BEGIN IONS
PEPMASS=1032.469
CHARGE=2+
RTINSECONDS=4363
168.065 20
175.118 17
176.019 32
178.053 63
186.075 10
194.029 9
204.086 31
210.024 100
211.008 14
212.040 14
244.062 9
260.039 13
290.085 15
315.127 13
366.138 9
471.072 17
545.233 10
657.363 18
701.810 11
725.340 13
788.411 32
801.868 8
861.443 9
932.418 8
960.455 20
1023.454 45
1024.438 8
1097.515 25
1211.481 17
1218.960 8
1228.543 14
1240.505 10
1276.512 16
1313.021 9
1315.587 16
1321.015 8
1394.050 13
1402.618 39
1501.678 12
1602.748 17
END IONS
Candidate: EANFTVSSMHGDMPQKER
Reliability: high
Modified residues: none | Bond coverage: 12 of 17 | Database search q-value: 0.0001
Peak assignments:
m/z 175.118: y1
m/z 657.363: y5
m/z 788.411: y6
m/z 960.455: y8
m/z 1097.515: y9
m/z 1228.543: y10
m/z 1315.587: y11
m/z 1402.618: y12
m/z 701.810: y12^2+
m/z 1501.678: y13
m/z 1602.748: y14
m/z 801.868: y14^2+
m/z 932.418: y16^2+
m/z 315.127: b3
m/z 1276.512: b12
m/z 545.233: b5-H2O
m/z 1023.454: precursor-H2O^2+

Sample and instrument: The study's record names Homo sapiens and Mus musculus. The sample was digested using trypsin. Acquisition was done on Q Exactive.